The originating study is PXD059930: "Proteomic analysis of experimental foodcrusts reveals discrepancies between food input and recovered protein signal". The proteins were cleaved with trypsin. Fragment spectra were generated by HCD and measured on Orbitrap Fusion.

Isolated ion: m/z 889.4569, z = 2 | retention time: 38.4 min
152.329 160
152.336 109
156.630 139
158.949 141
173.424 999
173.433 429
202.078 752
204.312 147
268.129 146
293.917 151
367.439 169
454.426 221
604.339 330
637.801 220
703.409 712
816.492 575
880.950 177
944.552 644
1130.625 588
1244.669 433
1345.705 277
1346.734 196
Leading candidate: ETTTTNWQIVSATVAR, 0.90
Modified residues: none; Formula: C76H124N22O27; Precursor mass error: -0.8 ppm; Explained intensity: 48%; Cleavages seen: 7 of 15; Species: Salmo salar; Observed mass: 1776.899 Da; Stretches of unproven order: E1-T4, S11-R16
Fragment matches: y7 (703.41); y9 (944.55); y10 (1130.63); y8 (816.49); y11 (1244.67); y6 (604.34); y12 (1345.71); p-NH3²⁺ (880.95)